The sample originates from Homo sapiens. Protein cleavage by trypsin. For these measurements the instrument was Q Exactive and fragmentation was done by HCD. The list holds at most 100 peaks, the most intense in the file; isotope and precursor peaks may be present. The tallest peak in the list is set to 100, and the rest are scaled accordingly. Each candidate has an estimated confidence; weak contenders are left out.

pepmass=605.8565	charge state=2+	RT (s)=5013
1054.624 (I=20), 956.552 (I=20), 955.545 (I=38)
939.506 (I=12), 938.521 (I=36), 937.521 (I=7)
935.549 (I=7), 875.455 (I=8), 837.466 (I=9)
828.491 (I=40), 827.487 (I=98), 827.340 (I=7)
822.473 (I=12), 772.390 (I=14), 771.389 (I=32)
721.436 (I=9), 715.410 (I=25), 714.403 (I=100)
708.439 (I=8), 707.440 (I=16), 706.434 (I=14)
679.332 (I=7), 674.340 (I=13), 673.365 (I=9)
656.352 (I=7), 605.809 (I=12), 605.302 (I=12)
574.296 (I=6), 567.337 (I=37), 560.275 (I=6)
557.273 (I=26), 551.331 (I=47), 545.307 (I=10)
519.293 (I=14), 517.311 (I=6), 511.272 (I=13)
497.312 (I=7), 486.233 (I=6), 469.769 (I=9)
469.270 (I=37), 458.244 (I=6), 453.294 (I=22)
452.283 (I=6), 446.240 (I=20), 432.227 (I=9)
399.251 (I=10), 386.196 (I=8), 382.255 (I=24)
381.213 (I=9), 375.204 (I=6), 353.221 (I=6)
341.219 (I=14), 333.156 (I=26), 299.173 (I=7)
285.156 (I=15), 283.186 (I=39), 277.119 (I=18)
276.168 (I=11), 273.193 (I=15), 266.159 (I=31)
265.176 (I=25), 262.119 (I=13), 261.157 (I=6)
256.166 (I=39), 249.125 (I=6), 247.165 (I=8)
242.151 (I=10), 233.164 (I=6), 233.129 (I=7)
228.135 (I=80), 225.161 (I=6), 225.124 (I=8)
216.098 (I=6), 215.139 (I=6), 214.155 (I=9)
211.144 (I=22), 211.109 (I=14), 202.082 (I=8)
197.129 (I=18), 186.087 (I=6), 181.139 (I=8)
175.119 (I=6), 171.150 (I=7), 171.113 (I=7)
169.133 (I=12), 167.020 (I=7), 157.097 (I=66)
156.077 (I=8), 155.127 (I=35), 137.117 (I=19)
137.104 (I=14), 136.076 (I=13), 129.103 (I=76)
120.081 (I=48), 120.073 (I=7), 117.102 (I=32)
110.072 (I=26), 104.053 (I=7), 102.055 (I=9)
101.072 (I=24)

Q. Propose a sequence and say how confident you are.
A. GVVQLFNAVQK[+8.0142]
Certainty: 0.99
Also possible: none close

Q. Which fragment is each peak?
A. 714.403 is y6, 827.487 is y7, 228.135 is internal VQ, 129.103 is a2, 157.097 is b2, 120.081 is immonium F, 828.491 is y7+i, 283.186 is y2, 256.166 is b3, 955.545 is y8, 567.337 is y5, 938.521 is y8-NH3, 155.127 is y1, 266.159 is y2-NH3, 333.156 is internal FNA, 265.176 is y2-H2O, 715.410 is y6+i, 101.072 is immonium Q, 382.255 is y3, 453.294 is y4, 956.552 is y8+i, 446.240 is internal LFNA, 1054.624 is y9, 137.117 is y1-H2O, 285.156 is internal NAV, 519.293 is y9-NH3^2, 341.219 is internal VQL, 262.119 is internal FN, 242.151 is internal QL, 214.155 is internal QL-CO, 432.227 is internal FNAV, 497.312 is b5, 299.173 is internal AVQ, 171.113 is internal AV, 375.204 is internal LFN, 186.087 is internal NA